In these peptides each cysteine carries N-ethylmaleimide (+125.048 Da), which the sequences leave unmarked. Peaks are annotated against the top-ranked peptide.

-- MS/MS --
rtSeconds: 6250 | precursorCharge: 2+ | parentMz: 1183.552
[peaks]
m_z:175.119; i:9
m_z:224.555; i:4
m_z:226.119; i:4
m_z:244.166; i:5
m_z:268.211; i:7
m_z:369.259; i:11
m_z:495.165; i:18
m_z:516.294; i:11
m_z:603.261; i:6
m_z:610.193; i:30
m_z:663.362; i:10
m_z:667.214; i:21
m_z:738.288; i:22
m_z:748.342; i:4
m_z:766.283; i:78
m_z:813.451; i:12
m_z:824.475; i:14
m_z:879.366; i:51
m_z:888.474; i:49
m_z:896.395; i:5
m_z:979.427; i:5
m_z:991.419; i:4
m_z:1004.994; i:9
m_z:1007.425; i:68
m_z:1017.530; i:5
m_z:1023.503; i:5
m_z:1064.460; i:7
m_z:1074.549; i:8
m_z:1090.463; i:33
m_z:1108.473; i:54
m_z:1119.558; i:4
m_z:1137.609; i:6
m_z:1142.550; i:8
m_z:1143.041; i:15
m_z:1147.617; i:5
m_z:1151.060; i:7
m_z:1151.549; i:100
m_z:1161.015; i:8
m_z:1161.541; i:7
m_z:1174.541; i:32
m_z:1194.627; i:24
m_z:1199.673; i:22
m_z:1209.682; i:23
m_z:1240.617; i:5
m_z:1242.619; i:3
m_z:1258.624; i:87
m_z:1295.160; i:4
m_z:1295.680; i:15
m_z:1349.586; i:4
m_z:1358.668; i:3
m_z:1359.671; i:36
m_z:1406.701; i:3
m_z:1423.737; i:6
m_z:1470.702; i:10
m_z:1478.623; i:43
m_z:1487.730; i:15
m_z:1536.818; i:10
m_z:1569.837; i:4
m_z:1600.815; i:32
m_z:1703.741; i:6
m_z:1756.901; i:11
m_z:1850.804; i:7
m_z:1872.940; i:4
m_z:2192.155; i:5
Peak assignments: 268.211 -> y2 | 369.259 -> y3 | 516.294 -> y4 | 663.362 -> y5 | 888.474 -> y7 | 1258.624 -> y11 | 1359.671 -> y12 | 1487.730 -> y13 | 1600.815 -> y14 | 1756.901 -> y16 | 1004.994 -> y18^2 | 495.165 -> b3 | 610.193 -> b4 | 667.214 -> b5 | 766.283 -> b6 | 879.366 -> b7 | 1007.425 -> b8 | 1108.473 -> b9 | 603.261 -> b10^2 | 1349.586 -> b12 | 1478.623 -> b13 | 1703.741 -> b15 | 1850.804 -> b16 | 824.475 -> y7-CH4SO | 1194.627 -> y11-CH4SO | 1240.617 -> y11-H2O | 1295.680 -> y12-CH4SO | 1423.737 -> y13-CH4SO | 1470.702 -> y13-NH3 | 1536.818 -> y14-CH4SO | 1090.463 -> b9-H2O | 738.288 -> a6 | 979.427 -> a8 | 1151.549 -> precursor-CH4SO^2 | 1174.541 -> precursor-H2O^2 | 226.119 -> internal-PQ
Peptide call: CEHDGVLQTPSGEPQFM[Oxidation]TIK[Label:13C(6)15N(2)]
P(correct): 99%
Formula: C95[13C]6H156N24[15N]2O35S2
Matched intensity: 82%
Bond coverage: 15 of 19
Source protein: Eukaryotic translation initiation factor 3 subunit D-1 (eIF3d1, Q9VCK0)

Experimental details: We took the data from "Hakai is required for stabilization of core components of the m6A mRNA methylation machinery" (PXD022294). Derived from Drosophila melanogaster. Recorded for this sample: strain: S2R+; material: cells; silac mix: Hakai knockdown (heavy) vs lacZ control knockdown (light), forward. Proteins were proteolysed with trypsin. The instrument was Q Exactive Plus, and the fragmentation method was HCD.